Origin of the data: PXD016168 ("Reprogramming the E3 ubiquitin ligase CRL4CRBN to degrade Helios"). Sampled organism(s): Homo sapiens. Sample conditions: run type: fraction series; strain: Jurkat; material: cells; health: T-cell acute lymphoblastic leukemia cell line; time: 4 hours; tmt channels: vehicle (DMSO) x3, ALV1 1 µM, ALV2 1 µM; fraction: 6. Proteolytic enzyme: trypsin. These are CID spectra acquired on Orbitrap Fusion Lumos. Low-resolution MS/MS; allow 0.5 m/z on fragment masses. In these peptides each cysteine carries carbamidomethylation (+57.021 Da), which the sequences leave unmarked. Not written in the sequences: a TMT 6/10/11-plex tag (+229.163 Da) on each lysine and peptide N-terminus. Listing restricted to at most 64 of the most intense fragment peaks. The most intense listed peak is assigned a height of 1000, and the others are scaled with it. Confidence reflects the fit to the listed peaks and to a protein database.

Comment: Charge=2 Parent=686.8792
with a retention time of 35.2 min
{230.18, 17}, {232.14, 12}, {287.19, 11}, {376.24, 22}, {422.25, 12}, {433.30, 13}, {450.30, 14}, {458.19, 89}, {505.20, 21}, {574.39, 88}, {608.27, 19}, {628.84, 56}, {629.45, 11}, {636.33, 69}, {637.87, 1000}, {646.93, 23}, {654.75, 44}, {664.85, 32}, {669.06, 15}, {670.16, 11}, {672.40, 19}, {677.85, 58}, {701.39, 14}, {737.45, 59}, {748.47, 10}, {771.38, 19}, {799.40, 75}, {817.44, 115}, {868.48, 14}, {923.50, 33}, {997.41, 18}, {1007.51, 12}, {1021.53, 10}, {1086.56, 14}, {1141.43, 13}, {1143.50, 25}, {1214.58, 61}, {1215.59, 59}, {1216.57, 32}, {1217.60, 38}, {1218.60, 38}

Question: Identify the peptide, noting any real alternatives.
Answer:
* GYGEYPTK - confident

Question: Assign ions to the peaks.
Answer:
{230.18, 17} [none], {232.14, 12} [none], {287.19, 11} [b1], {376.24, 22} [y1], {422.25, 12} [a2], {433.30, 13} [none], {450.30, 14} [b2], {458.19, 89} [none], {505.20, 21} [none], {574.39, 88} [y3], {608.27, 19} [none], {628.84, 56} [none], {629.45, 11} [none], {636.33, 69} [b4], {637.87, 1000} [none], {646.93, 23} [none], {654.75, 44} [none], {664.85, 32} [none], {669.06, 15} [none], {670.16, 11} [none], {672.40, 19} [none], {677.85, 58} [parent-H2O^2+], {701.39, 14} [none], {737.45, 59} [y4], {748.47, 10} [none], {771.38, 19} [none], {799.40, 75} [b5], {817.44, 115} [none], {868.48, 14} [none], {923.50, 33} [y6], {997.41, 18} [none], {1007.51, 12} [none], {1021.53, 10} [none], {1086.56, 14} [none], {1141.43, 13} [none], {1143.50, 25} [none], {1214.58, 61} [none], {1215.59, 59} [none], {1216.57, 32} [none], {1217.60, 38} [none], {1218.60, 38} [none]

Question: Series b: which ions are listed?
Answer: b1, b2, b4 and b5.

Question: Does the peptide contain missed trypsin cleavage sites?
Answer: None.